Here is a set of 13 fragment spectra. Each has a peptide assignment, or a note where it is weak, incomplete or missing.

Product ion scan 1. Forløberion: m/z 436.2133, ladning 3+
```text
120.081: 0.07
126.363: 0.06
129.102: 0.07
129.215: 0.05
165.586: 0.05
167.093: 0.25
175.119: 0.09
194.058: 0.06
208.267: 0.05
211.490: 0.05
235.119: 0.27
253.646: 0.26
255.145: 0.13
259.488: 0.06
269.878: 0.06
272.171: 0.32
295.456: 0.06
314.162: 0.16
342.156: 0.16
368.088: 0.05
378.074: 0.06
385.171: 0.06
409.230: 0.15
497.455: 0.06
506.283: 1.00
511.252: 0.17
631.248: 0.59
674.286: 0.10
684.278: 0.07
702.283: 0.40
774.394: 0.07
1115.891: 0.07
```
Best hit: [Carbamidomethyl]-HFSSDAVPHPR
Estimated probability: 55%
Also possible: H[Carbamidomethyl]FSSDAVPHPR (prob. 20%)
The doubt is over which residue is modified.
What each peak is under the best match: 175.119 y1, 272.171 y2, 409.230 y3, 506.283 y4, 253.646 y4^2, 342.156 b2, 631.248 b5, 702.283 b6, 255.145 y2-NH3, 774.394 y7-NH3, 684.278 b6-H2O, 167.093 a1, 314.162 a2, 674.286 a6, 235.119 int. PH, 120.081 Imm-F

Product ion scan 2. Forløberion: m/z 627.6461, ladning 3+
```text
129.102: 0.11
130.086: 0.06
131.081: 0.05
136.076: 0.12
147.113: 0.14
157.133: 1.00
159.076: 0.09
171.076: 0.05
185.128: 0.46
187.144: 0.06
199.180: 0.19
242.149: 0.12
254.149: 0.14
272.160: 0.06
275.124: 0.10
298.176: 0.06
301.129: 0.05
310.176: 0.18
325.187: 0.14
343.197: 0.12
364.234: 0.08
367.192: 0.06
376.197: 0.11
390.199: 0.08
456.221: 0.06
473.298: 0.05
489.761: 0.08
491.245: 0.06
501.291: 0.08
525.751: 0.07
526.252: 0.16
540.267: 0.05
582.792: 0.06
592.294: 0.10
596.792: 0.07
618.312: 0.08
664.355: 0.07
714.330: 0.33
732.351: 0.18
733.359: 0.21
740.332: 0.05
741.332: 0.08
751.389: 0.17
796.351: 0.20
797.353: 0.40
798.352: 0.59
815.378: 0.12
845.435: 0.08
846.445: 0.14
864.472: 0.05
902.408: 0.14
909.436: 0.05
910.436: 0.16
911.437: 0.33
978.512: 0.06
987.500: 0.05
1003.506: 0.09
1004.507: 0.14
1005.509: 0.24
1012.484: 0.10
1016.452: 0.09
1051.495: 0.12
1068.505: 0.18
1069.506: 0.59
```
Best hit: LIHHYSLNSTSSTEYK as its M+1 isotope
Estimated probability: 99%
Also possible: none
Share of listed intensity explained: 32%; Cleavages seen: 11 of 15
What each peak is: 147.113 y1, 310.176 y2, 540.267 y4, 714.330 y6, 815.378 y7, 902.408 y8, 1016.452 y9, 364.234 b3, 501.291 b4, 664.355 b5, 751.389 b6, 376.197 b6^2, 864.472 b7, 978.512 b8, 489.761 b8^2, 129.102 y1-H2O, 130.086 y1-NH3, 798.352 y7-NH3, 367.192 b6-H2O^2, 618.312 b11-H2O^2, 199.180 a2, 473.298 a4, 136.076 Imm-Y

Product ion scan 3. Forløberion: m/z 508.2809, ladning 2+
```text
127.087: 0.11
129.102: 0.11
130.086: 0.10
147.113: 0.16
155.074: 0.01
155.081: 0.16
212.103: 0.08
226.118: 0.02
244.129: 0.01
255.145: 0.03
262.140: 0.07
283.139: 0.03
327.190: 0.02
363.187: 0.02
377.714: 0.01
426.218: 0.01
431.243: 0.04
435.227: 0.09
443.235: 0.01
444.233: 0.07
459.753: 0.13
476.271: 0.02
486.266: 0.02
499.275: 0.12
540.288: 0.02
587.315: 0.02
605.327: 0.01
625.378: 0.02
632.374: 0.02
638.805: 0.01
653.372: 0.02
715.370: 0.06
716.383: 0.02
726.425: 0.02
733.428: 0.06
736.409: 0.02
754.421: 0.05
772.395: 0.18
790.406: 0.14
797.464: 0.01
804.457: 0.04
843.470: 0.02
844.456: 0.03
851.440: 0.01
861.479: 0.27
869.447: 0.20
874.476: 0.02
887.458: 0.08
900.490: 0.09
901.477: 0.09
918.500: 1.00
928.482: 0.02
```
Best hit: PGGATRLTDK
Estimated probability: 99%
Also possible: none
Share of listed intensity explained: 82%; Cleavages seen: 9 of 9
What each peak is: 147.113 y1, 262.140 y2, 363.187 y3, 476.271 y4, 632.374 y5, 804.457 y7, 861.479 y8, 431.243 y8^2, 918.500 y9, 459.753 y9^2, 155.081 b2, 212.103 b3, 283.139 b4, 540.288 b6, 653.372 b7, 327.190 b7^2, 754.421 b8, 377.714 b8^2, 869.447 b9, 435.227 b9^2, 129.102 y1-H2O, 130.086 y1-NH3, 244.129 y2-H2O, 843.470 y8-H2O, 844.456 y8-NH3, 900.490 y9-H2O, 901.477 y9-NH3, 736.409 b8-H2O, 851.440 b9-H2O, 426.218 b9-H2O^2, 127.087 a2, 255.145 a4, 625.378 a7, 726.425 a8, 499.275 parent-H2O^2, 486.266 int. RLTD

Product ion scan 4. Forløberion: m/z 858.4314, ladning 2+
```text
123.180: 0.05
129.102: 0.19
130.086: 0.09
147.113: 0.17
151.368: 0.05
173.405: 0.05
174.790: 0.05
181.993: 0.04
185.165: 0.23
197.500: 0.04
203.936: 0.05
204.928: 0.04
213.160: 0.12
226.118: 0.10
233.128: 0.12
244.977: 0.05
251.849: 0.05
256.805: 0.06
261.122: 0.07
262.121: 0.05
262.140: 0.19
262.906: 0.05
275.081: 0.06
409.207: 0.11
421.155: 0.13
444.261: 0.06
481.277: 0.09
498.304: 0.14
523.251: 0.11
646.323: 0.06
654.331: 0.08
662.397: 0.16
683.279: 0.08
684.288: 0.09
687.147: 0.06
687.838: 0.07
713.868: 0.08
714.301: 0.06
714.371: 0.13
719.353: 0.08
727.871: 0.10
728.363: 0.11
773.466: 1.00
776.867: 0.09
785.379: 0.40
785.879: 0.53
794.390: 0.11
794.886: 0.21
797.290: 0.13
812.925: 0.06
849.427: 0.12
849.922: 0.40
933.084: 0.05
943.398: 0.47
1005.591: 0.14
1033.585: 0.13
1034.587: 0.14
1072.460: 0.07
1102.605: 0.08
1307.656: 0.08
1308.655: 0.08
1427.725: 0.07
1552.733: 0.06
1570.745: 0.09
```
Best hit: LVERFKPYC[Carbamidomethyl]NFDK
Estimated probability: 99%
Also possible: none
Share of listed intensity explained: 73%; Cleavages seen: 9 of 12
What each peak is: 147.113 y1, 262.140 y2, 409.207 y3, 523.251 y4, 683.279 y5, 943.398 y7, 687.838 y10^2, 213.160 b2, 498.304 b4, 773.466 b6, 1033.585 b8, 1307.656 b10, 654.331 b10^2, 727.871 b11^2, 785.379 b12^2, 129.102 y1-H2O, 130.086 y1-NH3, 481.277 b4-NH3, 719.353 b11-NH3^2, 1552.733 b12-NH3, 776.867 b12-NH3^2, 185.165 a2, 1005.591 a8, 849.427 parent-H2O^2, 849.922 parent-NH3^2, 233.128 int. PY-CO, 261.122 int. PY, 275.081 int. C[Carbamidomethyl]N, 421.155 int. PYC[Carbamidomethyl], 797.290 int. PYC[Carbamidomethyl]NFD, 785.879 b12^2 M+1, 1034.587 b8 M+1, 1308.655 b10 M+1

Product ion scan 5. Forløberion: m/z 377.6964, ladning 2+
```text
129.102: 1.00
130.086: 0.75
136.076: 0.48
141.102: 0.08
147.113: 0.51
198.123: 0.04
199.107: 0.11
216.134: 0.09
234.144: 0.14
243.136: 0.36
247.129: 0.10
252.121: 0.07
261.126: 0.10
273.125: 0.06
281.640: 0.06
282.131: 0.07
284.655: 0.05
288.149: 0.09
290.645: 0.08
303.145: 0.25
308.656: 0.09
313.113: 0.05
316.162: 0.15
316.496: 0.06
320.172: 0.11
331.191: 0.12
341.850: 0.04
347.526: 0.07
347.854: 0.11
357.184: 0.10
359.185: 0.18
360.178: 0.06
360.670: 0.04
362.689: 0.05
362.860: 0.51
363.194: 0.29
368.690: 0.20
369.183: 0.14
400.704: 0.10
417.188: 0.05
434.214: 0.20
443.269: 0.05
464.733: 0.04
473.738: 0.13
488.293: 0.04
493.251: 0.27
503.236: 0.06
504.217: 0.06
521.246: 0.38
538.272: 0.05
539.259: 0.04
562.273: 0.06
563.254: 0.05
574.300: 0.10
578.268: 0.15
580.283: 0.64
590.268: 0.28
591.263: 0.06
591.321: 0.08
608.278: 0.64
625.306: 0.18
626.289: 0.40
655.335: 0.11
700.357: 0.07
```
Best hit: KHAD[Dehydrated]SSK
Estimated probability: 85%
Also possible: none
Share of listed intensity explained: 55%; Cleavages seen: 4 of 6
What each peak is: 147.113 y1, 234.144 y2, 626.289 y6, 434.214 b4, 521.246 b5, 261.126 b5^2, 608.278 b6, 129.102 y1-H2O, 130.086 y1-NH3, 216.134 y2-H2O, 320.172 b3-NH3, 417.188 b4-NH3, 503.236 b5-H2O, 504.217 b5-NH3, 252.121 b5-H2O^2, 590.268 b6-H2O, 493.251 a5, 580.283 a6, 368.690 parent-H2O^2, 369.183 parent-NH3^2

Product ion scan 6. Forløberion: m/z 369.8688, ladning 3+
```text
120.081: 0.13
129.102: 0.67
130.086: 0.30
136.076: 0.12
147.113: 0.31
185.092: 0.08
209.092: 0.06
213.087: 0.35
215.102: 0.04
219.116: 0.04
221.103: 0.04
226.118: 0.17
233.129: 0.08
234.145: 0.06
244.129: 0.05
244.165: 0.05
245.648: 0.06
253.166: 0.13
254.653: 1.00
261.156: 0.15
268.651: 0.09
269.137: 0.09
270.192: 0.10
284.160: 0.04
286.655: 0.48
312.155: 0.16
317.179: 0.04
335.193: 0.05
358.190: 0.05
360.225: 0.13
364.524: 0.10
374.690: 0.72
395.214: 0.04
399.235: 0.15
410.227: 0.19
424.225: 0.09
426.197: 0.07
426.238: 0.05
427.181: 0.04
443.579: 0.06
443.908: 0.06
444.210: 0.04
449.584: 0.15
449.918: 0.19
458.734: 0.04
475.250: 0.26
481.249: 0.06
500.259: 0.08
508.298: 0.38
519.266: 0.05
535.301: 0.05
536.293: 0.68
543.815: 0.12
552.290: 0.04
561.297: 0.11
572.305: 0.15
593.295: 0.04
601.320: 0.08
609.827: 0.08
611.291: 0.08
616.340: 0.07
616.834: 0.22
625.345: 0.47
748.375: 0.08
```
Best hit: LREHPDVNK
Estimated probability: 99%
Also possible: none
Share of listed intensity explained: 52%; Cleavages seen: 7 of 8
What each peak is: 147.113 y1, 261.156 y2, 360.225 y3, 475.250 y4, 572.305 y5, 286.655 y5^2, 270.192 b2, 399.235 b3, 536.293 b4, 268.651 b4^2, 317.179 b5^2, 748.375 b6, 374.690 b6^2, 424.225 b7^2, 481.249 b8^2, 129.102 y1-H2O, 130.086 y1-NH3, 244.129 y2-NH3, 253.166 b2-NH3, 519.266 b4-NH3, 508.298 a4, 312.155 int. PDV, 426.197 int. PDVN

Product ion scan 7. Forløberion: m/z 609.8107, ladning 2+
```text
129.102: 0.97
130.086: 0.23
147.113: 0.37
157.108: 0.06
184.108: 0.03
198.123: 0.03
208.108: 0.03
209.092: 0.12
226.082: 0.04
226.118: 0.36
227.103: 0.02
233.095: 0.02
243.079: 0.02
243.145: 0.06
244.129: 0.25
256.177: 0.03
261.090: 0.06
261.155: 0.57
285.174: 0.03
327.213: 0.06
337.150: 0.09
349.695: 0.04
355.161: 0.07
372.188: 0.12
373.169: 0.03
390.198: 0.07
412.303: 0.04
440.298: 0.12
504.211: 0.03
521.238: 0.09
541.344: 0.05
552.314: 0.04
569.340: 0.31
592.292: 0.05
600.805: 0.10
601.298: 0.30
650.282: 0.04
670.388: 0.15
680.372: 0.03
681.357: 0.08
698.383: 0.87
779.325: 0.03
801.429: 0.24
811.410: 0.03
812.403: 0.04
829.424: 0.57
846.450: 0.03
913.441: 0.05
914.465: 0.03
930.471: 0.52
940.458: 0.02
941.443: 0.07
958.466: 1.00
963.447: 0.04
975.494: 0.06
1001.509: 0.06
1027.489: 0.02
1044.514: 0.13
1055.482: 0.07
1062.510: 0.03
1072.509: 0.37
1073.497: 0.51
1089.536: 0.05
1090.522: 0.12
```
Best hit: RVALEEMENK
Estimated probability: 99%
Also possible: none
Share of listed intensity explained: 82%; Cleavages seen: 9 of 9
What each peak is: 147.113 y1, 261.155 y2, 390.198 y3, 521.238 y4, 650.282 y5, 779.325 y6, 963.447 y8, 1062.510 y9, 256.177 b2, 327.213 b3, 440.298 b4, 569.340 b5, 285.174 b5^2, 698.383 b6, 349.695 b6^2, 829.424 b7, 958.466 b8, 1072.509 b9, 129.102 y1-H2O, 130.086 y1-NH3, 243.145 y2-H2O, 244.129 y2-NH3, 372.188 y3-H2O, 373.169 y3-NH3, 504.211 y4-NH3, 552.314 b5-NH3, 680.372 b6-H2O, 681.357 b6-NH3, 811.410 b7-H2O, 812.403 b7-NH3, 940.458 b8-H2O, 941.443 b8-NH3, 1055.482 b9-NH3, 412.303 a4, 541.344 a5, 670.388 a6, 801.429 a7, 930.471 a8, 1044.514 a9, 600.805 parent-H2O^2, 601.298 parent-NH3^2, 233.095 int. EM-CO, 243.079 int. EM-H2O, 261.090 int. EM

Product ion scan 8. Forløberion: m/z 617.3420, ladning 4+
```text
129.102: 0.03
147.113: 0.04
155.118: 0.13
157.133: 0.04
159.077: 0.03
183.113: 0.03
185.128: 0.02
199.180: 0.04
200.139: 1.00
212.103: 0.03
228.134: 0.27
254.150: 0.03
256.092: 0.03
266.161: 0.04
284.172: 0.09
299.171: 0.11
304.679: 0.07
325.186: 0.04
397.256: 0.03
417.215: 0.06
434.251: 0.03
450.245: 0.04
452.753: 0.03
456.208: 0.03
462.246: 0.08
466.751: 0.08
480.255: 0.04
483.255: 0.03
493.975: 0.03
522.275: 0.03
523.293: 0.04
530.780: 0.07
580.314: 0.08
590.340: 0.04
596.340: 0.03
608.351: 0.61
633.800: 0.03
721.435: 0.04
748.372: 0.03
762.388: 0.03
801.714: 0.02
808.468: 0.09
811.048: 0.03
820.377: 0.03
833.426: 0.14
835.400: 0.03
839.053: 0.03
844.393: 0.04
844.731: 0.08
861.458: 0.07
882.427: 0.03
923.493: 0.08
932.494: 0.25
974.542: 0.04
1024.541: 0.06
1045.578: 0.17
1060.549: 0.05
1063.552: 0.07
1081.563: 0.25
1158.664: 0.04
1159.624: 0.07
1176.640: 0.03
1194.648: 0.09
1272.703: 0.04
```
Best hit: [Carbamidomethyl]-GLAIQHPGTQVLIGTDSIPNLHK
Estimated probability: 70%
Also possible: none
What each peak is: 147.113 y1, 284.172 y2, 397.256 y3, 608.351 y5, 304.679 y5^2, 721.435 y6, 808.468 y7, 923.493 y8, 462.246 y8^2, 1024.541 y9, 1081.563 y10, 1194.648 y11, 228.134 b2, 299.171 b3, 932.494 b9, 466.751 b9^2, 1060.549 b10, 530.780 b10^2, 1159.624 b11, 580.314 b11^2, 1272.703 b12, 129.102 y1-H2O, 266.161 y2-H2O, 1063.552 y10-H2O, 200.139 a2, 157.133 int. LA-CO, 159.077 int. GT, 185.128 int. LA, 212.103 int. PN, 325.186 int. IPN, 450.245 int. AIQH, 483.255 int. PGTQV, 596.340 int. PGTQVL

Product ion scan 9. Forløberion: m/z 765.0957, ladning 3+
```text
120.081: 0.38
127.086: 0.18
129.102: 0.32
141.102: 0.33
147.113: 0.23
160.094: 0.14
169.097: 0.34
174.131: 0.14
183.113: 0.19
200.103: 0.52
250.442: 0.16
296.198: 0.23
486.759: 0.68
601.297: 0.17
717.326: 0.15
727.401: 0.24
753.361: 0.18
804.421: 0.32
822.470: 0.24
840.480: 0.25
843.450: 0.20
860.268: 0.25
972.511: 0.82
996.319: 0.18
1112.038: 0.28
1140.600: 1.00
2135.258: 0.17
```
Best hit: AQELATLLLSLPAPASVQQQSK
Estimated probability: 90%
Also possible: none
Share of listed intensity explained: 66%; Cleavages seen: 7 of 21
What each peak is: 147.113 y1, 804.421 y7, 972.511 y9, 486.759 y9^2, 1140.600 y11, 200.103 b2, 727.401 b7, 840.480 b8, 129.102 y1-H2O, 601.297 y5-NH3, 822.470 b8-H2O, 141.102 int. PA-CO, 169.097 int. PA

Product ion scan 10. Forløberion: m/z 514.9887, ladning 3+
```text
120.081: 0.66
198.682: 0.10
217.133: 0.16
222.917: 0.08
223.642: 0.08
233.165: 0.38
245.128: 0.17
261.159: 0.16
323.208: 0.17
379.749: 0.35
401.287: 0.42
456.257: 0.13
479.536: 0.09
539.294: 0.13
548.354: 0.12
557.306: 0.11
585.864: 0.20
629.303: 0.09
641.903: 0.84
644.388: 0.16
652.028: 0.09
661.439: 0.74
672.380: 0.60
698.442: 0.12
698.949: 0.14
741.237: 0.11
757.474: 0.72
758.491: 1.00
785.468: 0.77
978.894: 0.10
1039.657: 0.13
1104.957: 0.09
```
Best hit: FLSRPALPFILRL
Estimated probability: 99%
Also possible: none
Share of listed intensity explained: 82%; Cleavages seen: 7 of 12
What each peak is: 401.287 y3, 661.439 y5, 758.491 y6, 379.749 y6^2, 1039.657 y9, 641.903 y11^2, 698.442 y12^2, 261.159 b2, 672.380 b6, 785.468 b7, 233.165 a2, 644.388 a6, 757.474 a7, 217.133 int. PF-CO, 245.128 int. PF, 120.081 Imm-F, 698.949 y12^2 M+1

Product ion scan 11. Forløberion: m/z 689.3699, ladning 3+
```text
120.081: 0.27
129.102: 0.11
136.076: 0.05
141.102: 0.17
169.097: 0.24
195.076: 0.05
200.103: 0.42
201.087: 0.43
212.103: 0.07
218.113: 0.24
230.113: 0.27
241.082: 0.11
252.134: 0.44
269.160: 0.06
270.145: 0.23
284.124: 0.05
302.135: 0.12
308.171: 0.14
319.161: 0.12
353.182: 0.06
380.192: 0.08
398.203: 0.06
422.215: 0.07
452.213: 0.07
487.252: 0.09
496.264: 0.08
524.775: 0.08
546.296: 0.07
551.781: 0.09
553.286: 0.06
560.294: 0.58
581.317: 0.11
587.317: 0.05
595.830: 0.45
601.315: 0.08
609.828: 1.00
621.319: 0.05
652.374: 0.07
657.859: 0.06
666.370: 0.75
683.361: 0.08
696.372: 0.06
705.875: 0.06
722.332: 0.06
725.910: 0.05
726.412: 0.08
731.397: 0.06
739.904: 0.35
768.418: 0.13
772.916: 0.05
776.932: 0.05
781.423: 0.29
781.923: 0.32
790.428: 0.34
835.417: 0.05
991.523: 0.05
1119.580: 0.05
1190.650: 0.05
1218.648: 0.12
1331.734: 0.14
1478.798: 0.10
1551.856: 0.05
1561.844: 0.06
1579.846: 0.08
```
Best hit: LGHNNWLRQVLFTPATQA
Estimated probability: 99%
Also possible: none
Share of listed intensity explained: 80%; Cleavages seen: 12 of 17
What each peak is: 218.113 y2, 319.161 y3, 487.252 y5, 308.171 b3, 422.215 b4, 722.332 b6, 835.417 b7, 991.523 b8, 496.264 b8^2, 1119.580 b9, 560.294 b9^2, 1218.648 b10, 609.828 b10^2, 1331.734 b11, 666.370 b11^2, 1478.798 b12, 739.904 b12^2, 1579.846 b13, 790.428 b13^2, 200.103 y2-H2O, 201.087 y2-NH3, 302.135 y3-NH3, 551.781 b9-NH3^2, 601.315 b10-NH3^2, 657.859 b11-NH3^2, 731.397 b12-NH3^2, 1561.844 b13-H2O, 781.423 b13-H2O^2, 1190.650 a10, 1551.856 a13, 683.361 parent-H2O^3, 141.102 int. PA-CO, 169.097 int. PA, 212.103 int. TQ-H2O, 230.113 int. TQ, 252.134 int. TPA-H2O, 270.145 int. TPA, 398.203 int. PATQ, 120.081 Imm-F, 781.923 b13-H2O^2 M+1

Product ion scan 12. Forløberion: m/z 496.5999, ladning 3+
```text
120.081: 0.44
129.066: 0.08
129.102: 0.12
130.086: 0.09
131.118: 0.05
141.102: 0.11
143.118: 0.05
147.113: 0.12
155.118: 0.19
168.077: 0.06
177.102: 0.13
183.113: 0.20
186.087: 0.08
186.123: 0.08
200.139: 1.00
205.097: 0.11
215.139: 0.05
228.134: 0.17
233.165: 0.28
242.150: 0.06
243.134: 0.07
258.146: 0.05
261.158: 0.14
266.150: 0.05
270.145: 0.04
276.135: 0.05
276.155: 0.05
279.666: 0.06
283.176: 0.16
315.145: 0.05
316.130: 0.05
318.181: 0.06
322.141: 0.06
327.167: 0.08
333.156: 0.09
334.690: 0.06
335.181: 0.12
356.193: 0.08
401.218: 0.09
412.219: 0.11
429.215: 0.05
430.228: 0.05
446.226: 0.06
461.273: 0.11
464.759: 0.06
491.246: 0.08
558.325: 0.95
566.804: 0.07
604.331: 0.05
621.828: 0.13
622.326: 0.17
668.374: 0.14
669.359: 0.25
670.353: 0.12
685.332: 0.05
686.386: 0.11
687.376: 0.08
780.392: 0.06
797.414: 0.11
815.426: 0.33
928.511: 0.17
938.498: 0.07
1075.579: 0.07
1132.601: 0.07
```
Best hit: NLQGFLEQPK[Carbamidomethyl]EK
Estimated probability: 75%
Also possible: none
What each peak is: 147.113 y1, 276.155 y2, 461.273 y3, 558.325 y4, 279.666 y4^2, 686.386 y5, 815.426 y6, 928.511 y7, 464.759 y7^2, 1075.579 y8, 1132.601 y9, 566.804 y9^2, 687.376 y11^2, 228.134 b2, 356.193 b3, 129.102 y1-H2O, 130.086 y1-NH3, 258.146 y2-H2O, 668.374 y5-H2O, 669.359 y5-NH3, 334.690 y5-H2O^2, 335.181 y5-NH3^2, 797.414 y6-H2O, 621.828 y10-H2O^2, 622.326 y10-NH3^2, 200.139 a2, 177.102 int. GF-CO, 186.087 int. QG, 205.097 int. GF, 215.139 int. LE-CO, 233.165 int. FL-CO, 242.150 int. LQ, 243.134 int. LE, 261.158 int. FL, 283.176 int. PK[Carbamidomethyl], 318.181 int. GFL, 333.156 int. QGF, 412.219 int. PK[Carbamidomethyl]E, 120.081 Imm-F

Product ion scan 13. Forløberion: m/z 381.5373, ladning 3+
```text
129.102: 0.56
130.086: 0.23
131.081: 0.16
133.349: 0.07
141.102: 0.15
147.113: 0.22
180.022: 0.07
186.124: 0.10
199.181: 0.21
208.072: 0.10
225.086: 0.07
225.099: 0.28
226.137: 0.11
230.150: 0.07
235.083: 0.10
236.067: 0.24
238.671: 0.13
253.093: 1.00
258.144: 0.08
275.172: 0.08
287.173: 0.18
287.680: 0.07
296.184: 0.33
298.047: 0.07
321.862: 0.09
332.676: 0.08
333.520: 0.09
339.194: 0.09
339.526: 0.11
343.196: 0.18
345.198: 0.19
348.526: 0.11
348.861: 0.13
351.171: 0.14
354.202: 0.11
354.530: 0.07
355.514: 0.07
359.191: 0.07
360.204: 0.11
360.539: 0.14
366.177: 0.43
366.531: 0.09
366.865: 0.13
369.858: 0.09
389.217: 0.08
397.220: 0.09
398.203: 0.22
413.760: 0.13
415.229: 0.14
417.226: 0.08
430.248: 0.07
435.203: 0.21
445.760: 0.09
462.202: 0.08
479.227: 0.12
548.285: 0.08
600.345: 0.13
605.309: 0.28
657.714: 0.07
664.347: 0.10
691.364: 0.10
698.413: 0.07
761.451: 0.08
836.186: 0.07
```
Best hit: DHLIK[Carbamidomethyl]QGM[Oxidation]K
Estimated probability: 75%
Also possible: none
What each peak is: 147.113 y1, 351.171 y3, 479.227 y4, 664.347 y5, 332.676 y5^2, 389.217 y6^2, 445.760 y7^2, 343.196 y8^3, 253.093 b2, 366.177 b3, 129.102 y1-H2O, 130.086 y1-NH3, 230.150 y2-CH4SO, 287.173 y3-CH4SO, 415.229 y4-CH4SO, 462.202 y4-NH3, 600.345 y5-CH4SO, 413.760 y7-CH4SO^2, 235.083 b2-H2O, 225.099 a2, 360.204 parent-CH4SO^3, 360.539 parent-CH4SO^3 M+1

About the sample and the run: The peptides result from digestion with trypsin. MS instrument: Orbitrap Exploris 480 | fragmentation: HCD.